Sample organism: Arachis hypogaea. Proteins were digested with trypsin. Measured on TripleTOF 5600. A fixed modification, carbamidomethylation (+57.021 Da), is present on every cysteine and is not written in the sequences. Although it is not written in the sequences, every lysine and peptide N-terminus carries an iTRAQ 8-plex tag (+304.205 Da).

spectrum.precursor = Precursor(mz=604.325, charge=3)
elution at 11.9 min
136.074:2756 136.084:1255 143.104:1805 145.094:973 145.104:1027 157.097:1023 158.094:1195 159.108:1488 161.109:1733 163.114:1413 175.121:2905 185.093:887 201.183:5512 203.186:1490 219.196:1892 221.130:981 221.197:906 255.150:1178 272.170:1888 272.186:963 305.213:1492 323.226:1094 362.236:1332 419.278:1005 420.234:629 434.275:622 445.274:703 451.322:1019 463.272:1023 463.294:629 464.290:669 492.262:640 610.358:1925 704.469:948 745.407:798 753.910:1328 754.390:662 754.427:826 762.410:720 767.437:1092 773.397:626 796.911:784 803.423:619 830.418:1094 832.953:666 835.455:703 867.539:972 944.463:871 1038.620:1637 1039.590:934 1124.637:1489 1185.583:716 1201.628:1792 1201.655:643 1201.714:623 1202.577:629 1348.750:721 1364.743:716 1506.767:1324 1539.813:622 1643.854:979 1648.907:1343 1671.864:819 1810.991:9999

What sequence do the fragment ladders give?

The precursor m/z of 604.325 at charge 3+ translates to a neutral mass of 1809.953 Da.

y ions, from the C-terminus, starting at water plus a proton (19.018):
y1 175.121: +156.103 = R
y2 272.170: +97.049 = P
y3 704.469: +432.299 = K(+304.21)
y4 867.539: +163.070 = Y
y6 1038.620: +171.081 = a gap that fits G + N (order open)
y8 1348.750: +310.130 = a gap that fits F + Y (order open)
Difference between MH+ and the last y ion: 462.21 = a gap that this step does not resolve

b series, read from the N-terminus, starting from a proton (1.007):
b1 362.236: +361.229 = G with the terminal +304.21
b3 610.358: +248.122 = a gap that fits F + T (order open)

Across the two ladders, b 362.236 to the complement of y 1348.750: 100.98 = T
Across the two ladders, b 610.358 to the complement of y 1348.750: 147.14 = F
Across the two ladders, b 610.358 to the complement of y 1038.620: 162.99 = Y

Combined: GTFY[171.081 Da]YKPR. These steps give only the mass of each gap.

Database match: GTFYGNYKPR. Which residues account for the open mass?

GN accounts for the 171.081 gap (calc. 171.064).
Whole peptide: calculated 1809.999 Da, measured 1809.953.

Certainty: almost certain
Ion assignments: 175.121 y1, 136.074 imm(Y), 610.358 b3, 272.170 y2, 1038.620 y6, 305.213 tag ion, 362.236 b1, 158.094 y1-NH3, 767.437 int GNYK, 867.539 y4, 704.469 y3, 944.463 b6, 1348.750 y8, 445.274 b2-H2O, 1201.655 y7, 434.275 y4^2, 1539.813 b8